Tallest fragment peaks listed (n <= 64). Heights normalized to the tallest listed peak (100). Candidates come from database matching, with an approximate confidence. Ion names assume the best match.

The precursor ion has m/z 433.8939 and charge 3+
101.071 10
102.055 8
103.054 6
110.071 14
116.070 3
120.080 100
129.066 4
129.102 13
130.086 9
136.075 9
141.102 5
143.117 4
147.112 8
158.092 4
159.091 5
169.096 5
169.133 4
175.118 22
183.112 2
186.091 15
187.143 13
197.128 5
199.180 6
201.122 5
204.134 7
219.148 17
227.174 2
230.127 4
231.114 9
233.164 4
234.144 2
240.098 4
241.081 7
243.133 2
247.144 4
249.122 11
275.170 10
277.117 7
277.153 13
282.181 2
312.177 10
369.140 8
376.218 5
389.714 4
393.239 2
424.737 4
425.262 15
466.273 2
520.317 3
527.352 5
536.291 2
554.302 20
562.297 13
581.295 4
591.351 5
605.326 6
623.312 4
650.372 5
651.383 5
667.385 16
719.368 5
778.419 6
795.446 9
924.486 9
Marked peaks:
175.118 → y1 +R
312.177 → y2 +H
425.262 → y3 +L
554.302 → y4 +E
667.385 → y5 +L
795.446 → y6 +Q
924.486 → y7 +E
247.144 → b2 +VF
158.092 → y1-NH3
536.291 → y4-H2O
778.419 → y6-NH3
389.714 → y6-NH3^2+
219.148 → a2
243.133 → int. LE
249.122 → int. FE-CO
277.117 → int. FE
101.071 → Imm-Q
102.055 → Imm-E
110.071 → Imm-H
120.080 → Imm-F
Assignment: VFEEQLELHR
Match confidence: 99%
Other contenders: n/a
Mods: none; Calculated monoisotopic mass: 1298.6619 Da; Mass error: -1.6 ppm; Bonds covered: 8 of 9; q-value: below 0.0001; Source protein: PIK3R1_2_3 (MEDL_24458, A0A8S3S046); Residues: 2444-2453; Species: Mytilus edulis; Order taken from the database: V1-F2

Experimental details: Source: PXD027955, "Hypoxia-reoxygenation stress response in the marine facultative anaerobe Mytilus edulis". This one is from Mytilus edulis. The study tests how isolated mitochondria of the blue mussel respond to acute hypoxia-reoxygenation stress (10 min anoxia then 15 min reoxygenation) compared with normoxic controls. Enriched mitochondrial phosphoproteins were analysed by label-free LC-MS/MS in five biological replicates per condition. Experimental condition: material: digestive gland mitochondria; extract: phosphoprotein enrichment; treatment: normoxic control. Proteins were cut into peptides with trypsin. Analysis was carried out on Q Exactive.